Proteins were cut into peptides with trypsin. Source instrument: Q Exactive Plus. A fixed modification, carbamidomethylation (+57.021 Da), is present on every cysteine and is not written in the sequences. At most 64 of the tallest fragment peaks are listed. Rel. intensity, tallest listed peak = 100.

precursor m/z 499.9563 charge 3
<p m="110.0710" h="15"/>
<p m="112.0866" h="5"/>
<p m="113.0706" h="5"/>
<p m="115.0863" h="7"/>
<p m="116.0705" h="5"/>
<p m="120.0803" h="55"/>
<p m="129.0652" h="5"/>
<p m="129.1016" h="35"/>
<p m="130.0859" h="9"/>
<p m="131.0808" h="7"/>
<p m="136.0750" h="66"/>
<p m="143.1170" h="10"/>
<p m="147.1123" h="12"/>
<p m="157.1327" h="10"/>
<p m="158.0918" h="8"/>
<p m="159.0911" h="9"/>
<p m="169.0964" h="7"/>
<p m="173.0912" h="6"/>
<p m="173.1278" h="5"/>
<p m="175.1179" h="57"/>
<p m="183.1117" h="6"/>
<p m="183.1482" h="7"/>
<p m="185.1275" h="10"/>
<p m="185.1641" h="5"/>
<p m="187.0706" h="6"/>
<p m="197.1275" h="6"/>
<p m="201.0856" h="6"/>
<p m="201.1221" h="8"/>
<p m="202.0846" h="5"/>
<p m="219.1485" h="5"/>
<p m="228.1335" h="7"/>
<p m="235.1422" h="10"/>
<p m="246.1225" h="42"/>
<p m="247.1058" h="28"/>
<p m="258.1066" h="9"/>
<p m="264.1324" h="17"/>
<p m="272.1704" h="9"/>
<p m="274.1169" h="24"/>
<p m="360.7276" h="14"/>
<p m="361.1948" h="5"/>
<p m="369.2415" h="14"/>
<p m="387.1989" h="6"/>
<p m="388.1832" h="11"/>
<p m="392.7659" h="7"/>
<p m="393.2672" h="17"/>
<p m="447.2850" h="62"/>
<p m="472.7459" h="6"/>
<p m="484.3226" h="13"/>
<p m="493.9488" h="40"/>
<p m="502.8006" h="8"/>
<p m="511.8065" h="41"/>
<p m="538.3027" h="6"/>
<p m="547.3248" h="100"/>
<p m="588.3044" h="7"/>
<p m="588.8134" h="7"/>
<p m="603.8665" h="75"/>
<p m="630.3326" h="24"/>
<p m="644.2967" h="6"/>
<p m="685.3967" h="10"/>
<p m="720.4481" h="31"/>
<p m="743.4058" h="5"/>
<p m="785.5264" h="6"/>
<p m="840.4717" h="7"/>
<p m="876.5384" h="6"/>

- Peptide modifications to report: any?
  The answer is no.

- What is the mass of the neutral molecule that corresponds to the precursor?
  M = (m/z − 1.00728) × 3 = 1496.847 Da.

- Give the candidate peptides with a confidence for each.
  QYLAEGVPRPLVR (prob. 99%)

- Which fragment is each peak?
  175.12 = y1; 484.32 = y4; 369.24 = y6^2+; 447.29 = y8^2+; 511.81 = y9^2+; 547.32 = y10^2+; 603.87 = y11^2+; 685.40 = y12^2+; 158.09 = y1-NH3; 720.45 = y6-NH3; 360.73 = y6-NH3^2+; 876.54 = y8-NH3; 502.80 = y9-H2O^2+; 274.12 = b2-H2O; 387.20 = b3-H2O; 388.18 = b3-NH3; 644.30 = b6-H2O; 264.13 = a2; 493.95 = p-H2O^3+; 157.13 = internal LA-CO; 173.09 = internal AE-CO; 185.13 = internal LA; 187.07 = internal EG; 197.13 = internal VP; 201.09 = internal AE; 258.11 = internal AEG; 112.09 = R-NH3 immonium; 136.08 = Y immonium